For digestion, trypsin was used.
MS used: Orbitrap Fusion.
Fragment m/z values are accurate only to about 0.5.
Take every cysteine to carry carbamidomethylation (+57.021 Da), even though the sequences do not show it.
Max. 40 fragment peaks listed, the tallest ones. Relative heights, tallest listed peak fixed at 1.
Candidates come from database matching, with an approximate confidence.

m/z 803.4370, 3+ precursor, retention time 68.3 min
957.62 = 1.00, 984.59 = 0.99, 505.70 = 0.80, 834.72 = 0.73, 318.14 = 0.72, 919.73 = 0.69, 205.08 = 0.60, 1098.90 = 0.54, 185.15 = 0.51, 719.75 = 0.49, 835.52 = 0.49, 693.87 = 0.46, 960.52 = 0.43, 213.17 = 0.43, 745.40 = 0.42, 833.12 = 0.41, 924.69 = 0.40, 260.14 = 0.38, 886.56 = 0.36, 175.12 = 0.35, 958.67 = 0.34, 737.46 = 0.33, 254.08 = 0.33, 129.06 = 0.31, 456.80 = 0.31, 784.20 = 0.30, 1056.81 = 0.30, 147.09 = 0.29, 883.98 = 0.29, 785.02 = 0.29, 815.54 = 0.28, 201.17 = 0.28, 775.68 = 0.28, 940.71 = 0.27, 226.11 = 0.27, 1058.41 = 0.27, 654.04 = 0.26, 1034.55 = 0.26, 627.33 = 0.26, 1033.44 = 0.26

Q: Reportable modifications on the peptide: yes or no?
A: Yes, oxidation on M1.

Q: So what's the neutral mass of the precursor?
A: Subtract 1.00728 from the m/z and multiply the result by 3: 2407.289 Da.

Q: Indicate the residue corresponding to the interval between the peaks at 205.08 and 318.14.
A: The spacing of 113.06 matches leucine or isoleucine (L/I), whose residue mass is 113.08.

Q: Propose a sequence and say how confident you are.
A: M(ox)GLGDAALIKDNHVAAAGSVVAALK
Certainty: confident
Alternatives: nothing close

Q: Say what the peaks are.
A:
* 147.09 = y1
* 260.14 = y2
* 815.54 = y9
* 886.56 = y10
* 957.62 = y11
* 1056.81 = y12
* 775.68 = y16^2
* 924.69 = y19^2
* 960.52 = y20^2
* 205.08 = b2
* 318.14 = b3
* 745.40 = b8
* 833.12 = b17^2
* 958.67 = y11 M+1

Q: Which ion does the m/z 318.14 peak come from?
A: That peak, m/z 318.14, is b3: the first 3 residues (MGL), charge 1+.

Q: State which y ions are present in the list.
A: y1, y2, y9, y10, y11, y12, y16, y19 and y20.

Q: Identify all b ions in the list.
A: b2, b3, b8 and b17.